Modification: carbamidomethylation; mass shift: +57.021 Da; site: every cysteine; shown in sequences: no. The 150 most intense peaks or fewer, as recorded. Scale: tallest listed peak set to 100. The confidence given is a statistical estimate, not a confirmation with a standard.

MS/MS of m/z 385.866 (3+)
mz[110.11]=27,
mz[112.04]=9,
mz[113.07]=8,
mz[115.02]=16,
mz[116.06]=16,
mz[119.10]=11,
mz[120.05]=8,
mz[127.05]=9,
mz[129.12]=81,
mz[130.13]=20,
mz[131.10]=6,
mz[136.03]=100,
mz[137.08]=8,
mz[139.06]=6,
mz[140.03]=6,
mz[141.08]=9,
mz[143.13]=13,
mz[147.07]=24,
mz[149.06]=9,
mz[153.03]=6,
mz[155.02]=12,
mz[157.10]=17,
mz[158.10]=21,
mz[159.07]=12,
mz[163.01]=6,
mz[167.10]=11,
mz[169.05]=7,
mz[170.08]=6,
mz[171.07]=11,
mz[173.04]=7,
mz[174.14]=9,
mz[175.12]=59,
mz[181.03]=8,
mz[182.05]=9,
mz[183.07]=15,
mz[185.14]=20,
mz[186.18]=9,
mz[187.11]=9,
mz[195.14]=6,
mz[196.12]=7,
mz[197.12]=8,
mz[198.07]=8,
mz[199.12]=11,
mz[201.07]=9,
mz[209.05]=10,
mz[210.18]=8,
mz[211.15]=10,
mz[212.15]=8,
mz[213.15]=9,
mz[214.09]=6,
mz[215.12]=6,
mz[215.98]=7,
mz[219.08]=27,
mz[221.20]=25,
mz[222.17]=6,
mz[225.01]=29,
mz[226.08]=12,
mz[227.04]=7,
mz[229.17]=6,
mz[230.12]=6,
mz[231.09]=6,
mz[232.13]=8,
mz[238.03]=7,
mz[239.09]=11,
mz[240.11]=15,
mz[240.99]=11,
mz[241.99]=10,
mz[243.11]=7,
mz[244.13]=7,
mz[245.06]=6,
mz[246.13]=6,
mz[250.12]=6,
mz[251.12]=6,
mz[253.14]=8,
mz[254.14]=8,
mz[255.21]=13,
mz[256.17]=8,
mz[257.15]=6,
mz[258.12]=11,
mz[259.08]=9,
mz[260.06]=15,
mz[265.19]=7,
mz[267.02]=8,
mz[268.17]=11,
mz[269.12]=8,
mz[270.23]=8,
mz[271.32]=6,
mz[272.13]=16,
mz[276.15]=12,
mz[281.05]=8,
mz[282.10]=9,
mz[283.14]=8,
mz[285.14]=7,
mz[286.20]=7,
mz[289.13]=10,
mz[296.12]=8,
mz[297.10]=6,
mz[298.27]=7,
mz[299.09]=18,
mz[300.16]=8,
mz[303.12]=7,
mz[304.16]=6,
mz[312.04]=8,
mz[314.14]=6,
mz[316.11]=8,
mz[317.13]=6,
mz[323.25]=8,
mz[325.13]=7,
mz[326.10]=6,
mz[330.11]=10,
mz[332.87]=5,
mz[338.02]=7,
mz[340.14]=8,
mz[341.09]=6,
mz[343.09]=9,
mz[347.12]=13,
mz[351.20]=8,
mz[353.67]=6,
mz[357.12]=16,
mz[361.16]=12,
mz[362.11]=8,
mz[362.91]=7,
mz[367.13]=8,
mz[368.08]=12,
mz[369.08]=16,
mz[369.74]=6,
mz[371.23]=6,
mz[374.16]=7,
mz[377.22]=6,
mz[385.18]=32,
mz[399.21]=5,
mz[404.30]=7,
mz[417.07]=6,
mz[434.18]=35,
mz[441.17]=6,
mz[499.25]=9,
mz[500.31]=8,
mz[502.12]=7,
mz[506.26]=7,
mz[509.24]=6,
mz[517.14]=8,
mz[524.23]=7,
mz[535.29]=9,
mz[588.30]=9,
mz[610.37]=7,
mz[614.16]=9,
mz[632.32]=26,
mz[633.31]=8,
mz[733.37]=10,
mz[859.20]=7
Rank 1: YMKTPTSATR (prob. 99%)
Mods: none
Calculated monoisotopic mass: 1154.5754 Da
Matched intensity: 18%
Backbone bonds with an ion: 7 of 9
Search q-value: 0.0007
From protein: Modulator of FtsH protease HflC (hflC, P0ABC5)
Precursor neutral mass: 1154.576 Da
Order not fixed by the main ion series: Y1-K3
Interpreted peaks: 136.03 (imm Y) | 175.12 (y1) | 268.17 (y5^2) | 276.15 (y2) | 347.12 (y3) | 367.13 (y7^2) | 434.18 (y4) | 524.23 (b4) | 535.29 (y5) | 632.32 (y6) | 633.31 (y6 isotope) | 733.37 (y7)

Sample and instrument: This one is from Escherichia coli. The study compares the proteome of an ancestral methanol-dependent Escherichia coli strain (BW25113 ΔfrmA ΔtpiA expressing mdh, hps and phi) grown on methanol plus pyruvate with that of an evolved synthetic methylotroph grown on methanol alone. Five biological replicate cultures per strain were harvested at mid-exponential phase and analysed by label-free proteomics. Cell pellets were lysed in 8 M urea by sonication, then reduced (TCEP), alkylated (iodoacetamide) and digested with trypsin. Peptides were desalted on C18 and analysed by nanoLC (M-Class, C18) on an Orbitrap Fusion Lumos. Recorded for this sample: material: cells. The protease here was trypsin. Spectra were acquired on Orbitrap Fusion Lumos. MS2 resolution: low (0.5 m/z tolerance).